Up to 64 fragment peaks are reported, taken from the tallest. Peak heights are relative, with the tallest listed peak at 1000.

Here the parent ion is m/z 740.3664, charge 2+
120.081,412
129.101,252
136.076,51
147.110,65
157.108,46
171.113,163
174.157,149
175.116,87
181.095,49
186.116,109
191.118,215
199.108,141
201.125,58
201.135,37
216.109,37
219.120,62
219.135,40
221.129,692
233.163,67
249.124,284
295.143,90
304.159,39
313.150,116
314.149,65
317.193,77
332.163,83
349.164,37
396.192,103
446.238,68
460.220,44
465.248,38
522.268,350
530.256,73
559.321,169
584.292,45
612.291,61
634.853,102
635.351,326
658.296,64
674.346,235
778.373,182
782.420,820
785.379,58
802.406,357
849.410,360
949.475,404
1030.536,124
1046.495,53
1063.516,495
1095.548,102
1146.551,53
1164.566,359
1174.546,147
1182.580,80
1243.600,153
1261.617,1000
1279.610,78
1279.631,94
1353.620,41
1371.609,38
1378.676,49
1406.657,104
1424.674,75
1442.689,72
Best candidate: AFPTNFQDLEAAR, probability 99%
PTMs: none | Formula: C66H98N18O21 | Mass error: +1.9 ppm | Matched intensity: 42% | Cleavage: one end was not made by the enzyme | Stretches of unproven order: A1-F2
Annotation:
120.081: F immonium
157.108: y1-H2O
175.116: y1
191.118: a2
313.150: int PTN
317.193: y3
446.238: y4
460.220: int FPTN
559.321: y5
674.346: y6
785.379: y7-NH3
802.406: y7
949.475: y8
1046.495: y9-NH3
1063.516: y9
1146.551: y10-H2O
1164.566: y10
1243.600: y11-H2O
1261.617: y11

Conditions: Digested with trypsin.